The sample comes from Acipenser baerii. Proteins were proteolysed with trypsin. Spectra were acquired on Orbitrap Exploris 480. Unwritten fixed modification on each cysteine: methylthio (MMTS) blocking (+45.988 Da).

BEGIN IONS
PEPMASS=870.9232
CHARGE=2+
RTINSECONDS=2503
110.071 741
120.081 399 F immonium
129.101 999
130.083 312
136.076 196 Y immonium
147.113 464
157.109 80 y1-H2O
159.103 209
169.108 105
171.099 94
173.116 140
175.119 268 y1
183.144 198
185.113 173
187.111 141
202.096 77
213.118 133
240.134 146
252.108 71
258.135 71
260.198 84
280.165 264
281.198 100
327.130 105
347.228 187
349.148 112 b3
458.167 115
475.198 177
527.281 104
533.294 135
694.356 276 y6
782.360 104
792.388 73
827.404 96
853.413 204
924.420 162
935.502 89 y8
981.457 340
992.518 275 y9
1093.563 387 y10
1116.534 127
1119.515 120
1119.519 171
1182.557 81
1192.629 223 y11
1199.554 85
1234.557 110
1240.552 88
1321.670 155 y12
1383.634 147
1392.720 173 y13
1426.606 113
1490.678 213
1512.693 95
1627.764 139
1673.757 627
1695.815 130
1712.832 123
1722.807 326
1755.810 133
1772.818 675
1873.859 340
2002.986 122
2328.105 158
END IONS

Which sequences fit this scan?
NSFAEVTGLQPGTTYR
Confidence: 0.90